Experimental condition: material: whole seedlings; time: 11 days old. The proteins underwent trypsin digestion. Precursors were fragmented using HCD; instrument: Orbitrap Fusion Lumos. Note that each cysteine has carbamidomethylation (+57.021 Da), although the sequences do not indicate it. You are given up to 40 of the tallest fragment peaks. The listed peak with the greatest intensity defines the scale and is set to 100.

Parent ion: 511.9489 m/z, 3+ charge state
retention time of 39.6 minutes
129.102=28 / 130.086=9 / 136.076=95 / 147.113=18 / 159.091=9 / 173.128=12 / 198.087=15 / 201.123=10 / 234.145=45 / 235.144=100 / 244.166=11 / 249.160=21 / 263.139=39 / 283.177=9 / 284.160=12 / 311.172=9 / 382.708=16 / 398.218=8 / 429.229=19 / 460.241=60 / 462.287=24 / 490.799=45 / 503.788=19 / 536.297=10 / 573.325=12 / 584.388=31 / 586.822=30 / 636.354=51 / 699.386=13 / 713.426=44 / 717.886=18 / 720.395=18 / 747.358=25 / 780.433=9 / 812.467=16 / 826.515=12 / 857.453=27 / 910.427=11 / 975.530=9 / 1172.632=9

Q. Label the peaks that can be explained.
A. 129.102 y1-18, 130.086 y1-17, 136.076 imm(Y), 147.113 y1, 173.128 VT-28 internal, 201.123 VT internal, 234.145 y2, 235.144 a2, 263.139 b2, 398.218 LHF internal, 429.229 y7^2, 460.241 y4, 536.297 y9^2, 573.325 y5, 586.822 y10^2, 636.354 y11^2, 717.886 y12^2, 720.395 y6, 857.453 y7, 1172.632 y10

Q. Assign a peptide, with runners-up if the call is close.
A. {"VYVTTLHFIPESK": "99%"}

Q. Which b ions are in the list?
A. b2.

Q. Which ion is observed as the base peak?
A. The signal at m/z 235.144 corresponds to a2, namely the first 2 residues (VY), charge 1+, minus CO.

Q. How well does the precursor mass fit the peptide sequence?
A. The theoretical m/z is 511.9486, which gives an error of +0.6 ppm.